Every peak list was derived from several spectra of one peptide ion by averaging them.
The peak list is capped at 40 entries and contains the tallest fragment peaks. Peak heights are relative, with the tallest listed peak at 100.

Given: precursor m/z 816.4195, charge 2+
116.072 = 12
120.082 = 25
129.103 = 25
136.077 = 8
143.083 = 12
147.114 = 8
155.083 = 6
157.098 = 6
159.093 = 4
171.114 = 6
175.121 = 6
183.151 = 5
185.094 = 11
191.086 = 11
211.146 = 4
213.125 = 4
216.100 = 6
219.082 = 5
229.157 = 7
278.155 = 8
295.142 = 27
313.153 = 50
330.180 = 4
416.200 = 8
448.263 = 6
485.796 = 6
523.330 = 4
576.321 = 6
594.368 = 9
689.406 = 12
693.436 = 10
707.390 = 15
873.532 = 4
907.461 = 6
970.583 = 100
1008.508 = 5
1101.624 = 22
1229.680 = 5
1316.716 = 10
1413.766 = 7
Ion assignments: y1-H2O = 129.103 | y1 = 147.114 | int PS-CO = 157.098 | int AV = 171.114 | int PS = 185.094 | a2 = 191.086 | int SQ = 216.100 | b2 = 219.082 | y2 = 278.155 | int PSQ-H2O = 295.142 | int PSQ = 313.153 | y4 = 448.263 | y9 2+ = 485.796 | int PAILQ = 523.330 | y5 = 576.321 | int PAILQA = 594.368 | y6 = 689.406 | y13 2+ = 707.390 | y8 = 873.532 | y9 = 970.583 | y10 = 1101.624 | y11 = 1229.680 | y12 = 1316.716 | y13 = 1413.766
Candidate sequences:
* SMPSQMPAILQAVMK (99%)
PTMs: none; Elemental formula: C70H122N18O20S3; Calculated mass: 1630.8245 Da; Matched intensity: 74%; Backbone bonds with an ion: 11 of 14; Stretches of unproven order: S1-M2, A8-I9, A12-V13

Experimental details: The sample comes from Escherichia coli. MS/MS fragmentation: HCD.